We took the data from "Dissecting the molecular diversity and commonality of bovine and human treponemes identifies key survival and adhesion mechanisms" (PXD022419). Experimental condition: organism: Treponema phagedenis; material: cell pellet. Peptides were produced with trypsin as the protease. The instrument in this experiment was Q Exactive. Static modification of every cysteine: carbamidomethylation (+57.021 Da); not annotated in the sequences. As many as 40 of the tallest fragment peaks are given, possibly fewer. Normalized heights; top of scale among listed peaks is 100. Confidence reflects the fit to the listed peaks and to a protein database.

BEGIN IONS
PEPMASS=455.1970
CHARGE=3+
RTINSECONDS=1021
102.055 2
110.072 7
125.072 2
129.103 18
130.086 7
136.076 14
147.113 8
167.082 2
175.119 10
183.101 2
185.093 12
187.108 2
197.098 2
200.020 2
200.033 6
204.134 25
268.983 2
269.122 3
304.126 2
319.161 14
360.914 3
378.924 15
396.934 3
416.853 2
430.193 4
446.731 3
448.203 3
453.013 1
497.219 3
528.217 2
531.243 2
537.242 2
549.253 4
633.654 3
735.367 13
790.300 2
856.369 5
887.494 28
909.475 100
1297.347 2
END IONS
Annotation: 147.113 is y1 +K, 204.134 is y2 +G, 319.161 is y3 +N(deam), 448.203 is y4 +E, 549.253 is y5 +T, 856.369 is y8 +GSY, 497.219 is y9++ +H, 416.853 is y12+++ +PGT, 129.103 is y1-H2O, 130.086 is y1-NH3, 187.108 is y2-NH3, 430.193 is y4-H2O, 531.243 is y5-H2O, 185.093 is a2, 537.242 is int PGTHGS, 102.055 is imm(E), 110.072 is imm(H), 136.076 is imm(Y)
Possible sequences:
1) DPGTHGSYTEN(deam)GK 0.99
PTMs: deamidation on N11 | Chemical formula: C56H82N16O24 | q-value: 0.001 | Stretches of unproven order: P2-T4, G6-Y8